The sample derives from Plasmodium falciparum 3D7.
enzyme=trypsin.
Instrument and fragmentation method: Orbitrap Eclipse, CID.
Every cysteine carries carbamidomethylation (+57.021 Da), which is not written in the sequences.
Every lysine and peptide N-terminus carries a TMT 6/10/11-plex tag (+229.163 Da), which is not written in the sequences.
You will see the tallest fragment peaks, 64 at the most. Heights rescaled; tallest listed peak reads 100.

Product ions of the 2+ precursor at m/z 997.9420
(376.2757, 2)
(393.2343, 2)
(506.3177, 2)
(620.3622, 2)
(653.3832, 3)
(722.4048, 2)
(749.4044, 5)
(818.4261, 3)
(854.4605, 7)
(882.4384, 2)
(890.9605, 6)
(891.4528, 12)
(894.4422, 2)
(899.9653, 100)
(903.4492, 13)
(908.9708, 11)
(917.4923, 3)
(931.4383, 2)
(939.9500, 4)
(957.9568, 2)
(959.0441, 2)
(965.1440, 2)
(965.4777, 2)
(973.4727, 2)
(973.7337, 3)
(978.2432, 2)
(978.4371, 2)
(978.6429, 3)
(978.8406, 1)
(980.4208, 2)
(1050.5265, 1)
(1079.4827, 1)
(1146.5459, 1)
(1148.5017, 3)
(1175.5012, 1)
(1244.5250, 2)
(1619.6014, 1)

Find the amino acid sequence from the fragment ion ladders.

At charge 2+, a precursor m/z of 997.9420 gives a neutral mass of 1993.869 Da.

y series, read from the C-terminus, beginning at water plus a proton (19.018):
y1 376.2757: +357.2579 = K(+229.16)
y3 653.3832: +277.1075 = perhaps N + Y (order unknown)
y(n) 980.4208: +327.0376 = a gap, not read here
y(n) 1079.4827: +99.0619 = V
Gap from the last y ion to MH+: 915.39 = a gap, not read here

b ladder (N-terminus first), start = proton (1.007):
b1 393.2343: +392.2270 = Y with the terminal +229.16
b2 506.3177: +113.0834 = L/I
b3 620.3622: +114.0445 = N
b4 749.4044: +129.0422 = E
b(n) 1175.5012: +426.0968 = a gap, not read here
b(n) 1619.6014: +444.1002 = a gap, not read here
Remaining mass between the last b ion and MH+ - H2O: 357.26 = K(+229.16)

b 749.4044 plus y 1079.4827 differs from the neutral mass plus two protons by 167.00 = S(+79.97)
b 1175.5012 plus y 980.4208 differs from the neutral mass plus two protons by 160.04 = C(+57.02)
b 1175.5012 plus y 653.3832 differs from the neutral mass plus two protons by 167.00 = S(+79.97)

These steps get as far as YLNES(+79.97)VCS(+79.97){277.1075}K, leaving the gaps open. L is written for L/I.

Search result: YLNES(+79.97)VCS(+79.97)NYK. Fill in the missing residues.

277.1075 Da is NY, whose residues add up to 277.106.
Whole peptide: calculated 1993.866 Da, measured 1993.869.

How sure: secure
Peak identities:
376.2757 → y1
393.2343 → b1
506.3177 → b2
620.3622 → b3
653.3832 → y3
722.4048 → y4-H3PO4
749.4044 → b4
818.4261 → b5-H3PO4
882.4384 → y5-H3PO4
917.4923 → b6-H3PO4
980.4208 → y5
1079.4827 → y6
1148.5017 → y7-H3PO4
1175.5012 → b7
1244.5250 → b8-H3PO4
1619.6014 → b10